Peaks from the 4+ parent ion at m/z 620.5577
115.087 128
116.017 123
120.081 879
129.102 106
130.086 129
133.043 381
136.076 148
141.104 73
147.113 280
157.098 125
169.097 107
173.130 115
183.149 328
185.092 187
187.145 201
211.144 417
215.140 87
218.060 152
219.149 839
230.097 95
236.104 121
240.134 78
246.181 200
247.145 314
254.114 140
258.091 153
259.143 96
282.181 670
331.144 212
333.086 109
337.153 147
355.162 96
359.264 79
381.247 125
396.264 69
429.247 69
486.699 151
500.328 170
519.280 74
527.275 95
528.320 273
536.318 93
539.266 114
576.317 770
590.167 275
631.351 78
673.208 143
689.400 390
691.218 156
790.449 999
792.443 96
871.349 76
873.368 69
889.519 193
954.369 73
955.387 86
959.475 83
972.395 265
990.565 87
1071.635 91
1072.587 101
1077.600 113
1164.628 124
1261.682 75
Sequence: VFPLAPC(cam)C(cam)GDTPSSTVTLGC(cam)LVK - 99%
PTMs: carbamidomethylation on C7, carbamidomethylation on C8 and carbamidomethylation on C20 | Error: +2.4 ppm | Cleavages seen: 13 of 22 | Residues the ladder does not order: V1-F2, P3-A5, P6-T11, G19-C20
Ion assignments: y1 at 147.11, y2 at 246.18, y3 at 359.26, y5 at 576.32, y6 at 689.40, y7 at 790.45, y8 at 889.52, y9 at 990.57, y10 at 1077.60, y11 at 1164.63, y12 at 1261.68, y12 2+ at 631.35, b2 at 247.15, b5 at 528.32, y1-H2O at 129.10, y1-NH3 at 130.09, a2 at 219.15, internal PS-CO at 157.10, internal AP at 169.10, internal PL-CO at 183.15, internal PS at 185.09, internal TL-CO at 187.15, internal PL at 211.14, internal TL at 215.14, internal C(cam)G at 218.06, internal PC(cam)-CO at 230.10, internal PC(cam) at 258.09, internal PLA at 282.18, internal LGC(cam) at 331.14, internal C(cam)GD at 333.09, internal FPLA at 429.25, internal PLAPC(cam) at 539.27, internal PC(cam)C(cam)GD at 590.17, internal PC(cam)C(cam)GDT at 691.22, imm. F at 120.08, imm. C(cam) at 133.04

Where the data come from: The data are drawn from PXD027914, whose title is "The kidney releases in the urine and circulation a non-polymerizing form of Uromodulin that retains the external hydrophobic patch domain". This one is from Homo sapiens. Sample conditions: material: urine; method: Orbitrap Exploris 480, FAIMS 3 compensation voltages, 180 min gradient. Cleavage enzyme: trypsin. The data were collected using HCD fragmentation.